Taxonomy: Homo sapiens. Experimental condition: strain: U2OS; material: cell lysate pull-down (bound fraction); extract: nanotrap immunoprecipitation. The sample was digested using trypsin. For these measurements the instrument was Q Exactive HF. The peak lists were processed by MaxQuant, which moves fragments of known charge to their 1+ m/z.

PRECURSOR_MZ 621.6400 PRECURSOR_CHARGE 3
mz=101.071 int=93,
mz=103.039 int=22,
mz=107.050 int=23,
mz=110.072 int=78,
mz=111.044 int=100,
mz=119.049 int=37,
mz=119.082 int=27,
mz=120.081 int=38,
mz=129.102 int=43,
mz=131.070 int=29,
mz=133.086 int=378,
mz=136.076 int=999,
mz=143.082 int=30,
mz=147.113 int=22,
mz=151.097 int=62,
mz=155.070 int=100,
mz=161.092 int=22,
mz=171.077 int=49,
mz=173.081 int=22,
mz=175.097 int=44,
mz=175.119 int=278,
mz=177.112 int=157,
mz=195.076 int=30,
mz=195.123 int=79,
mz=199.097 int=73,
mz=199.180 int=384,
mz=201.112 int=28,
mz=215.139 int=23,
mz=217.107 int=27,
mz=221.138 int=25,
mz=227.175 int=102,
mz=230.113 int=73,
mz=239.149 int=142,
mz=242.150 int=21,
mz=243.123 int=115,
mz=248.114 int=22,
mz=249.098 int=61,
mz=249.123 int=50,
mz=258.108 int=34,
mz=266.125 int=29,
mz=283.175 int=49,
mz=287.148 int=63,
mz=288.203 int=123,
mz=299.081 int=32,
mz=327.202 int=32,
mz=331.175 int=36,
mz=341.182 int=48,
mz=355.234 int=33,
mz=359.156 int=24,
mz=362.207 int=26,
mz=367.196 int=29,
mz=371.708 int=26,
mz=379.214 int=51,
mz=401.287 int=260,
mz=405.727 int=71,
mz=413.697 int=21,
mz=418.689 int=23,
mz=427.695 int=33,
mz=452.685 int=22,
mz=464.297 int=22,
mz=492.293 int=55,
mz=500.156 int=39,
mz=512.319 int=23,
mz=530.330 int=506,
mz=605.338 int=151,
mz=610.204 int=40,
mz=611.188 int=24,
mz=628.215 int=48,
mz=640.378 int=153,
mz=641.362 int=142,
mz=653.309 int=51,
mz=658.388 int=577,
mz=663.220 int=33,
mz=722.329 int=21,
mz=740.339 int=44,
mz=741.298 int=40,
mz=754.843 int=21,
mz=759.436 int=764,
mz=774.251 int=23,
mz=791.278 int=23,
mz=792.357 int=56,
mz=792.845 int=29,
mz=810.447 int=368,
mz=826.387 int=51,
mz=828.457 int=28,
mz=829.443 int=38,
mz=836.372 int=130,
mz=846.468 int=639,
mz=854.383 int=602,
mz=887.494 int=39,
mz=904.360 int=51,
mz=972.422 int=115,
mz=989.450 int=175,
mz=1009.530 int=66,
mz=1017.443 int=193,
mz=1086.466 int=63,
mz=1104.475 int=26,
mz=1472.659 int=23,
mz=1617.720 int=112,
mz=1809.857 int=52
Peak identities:
  175.119 y(1) +R
  288.203 y(2) +L
  401.287 y(3) +L
  530.330 y(4) +E
  658.388 y(5) +Q
  759.436 y(6) +T
  846.468 y(7) +S
  1009.530 y(8) +Y
  754.843 y(12)++
  227.175 b(2) +II
  355.234 b(3) +Q
  492.293 b(4) +H
  854.383 b(7) +C[Carbamidomethyl]SN[Deamidated]
  427.695 b(7)++
  1017.443 b(8) +Y
  1104.475 b(9) +S
  512.319 y(4)-H2O
  640.378 y(5)-H2O
  641.362 y(5)-NH3
  371.708 y(6)-NH3++
  828.457 y(7)-H2O
  829.443 y(7)-NH3
  722.329 b(6)-NH3
  836.372 b(7)-H2O
  418.689 b(7)-H2O++
  1086.466 b(9)-H2O
  199.180 a(2)
  464.297 a(4)
  826.387 a(7)
  989.450 a(8)
  230.113 TQ internal
  242.150 IQ internal
  258.108 QE internal
  266.125 QH internal
  359.156 TQE internal
  500.156 HC[Carbamidomethyl]SN[Deamidated] internal
  101.071 Imm-Q
  110.072 Imm-H
  136.076 Imm-Y
Sequence: IIQHC[Carbamidomethyl]SN[Deamidated]YSTQELLR 0.25; else IIQ[Deamidated]HC[Carbamidomethyl]SNYSTQELLR 0.15; else something else 0.60
Positional isomers that this scan does not fully resolve.
Measured neutral mass: 1861.898 Da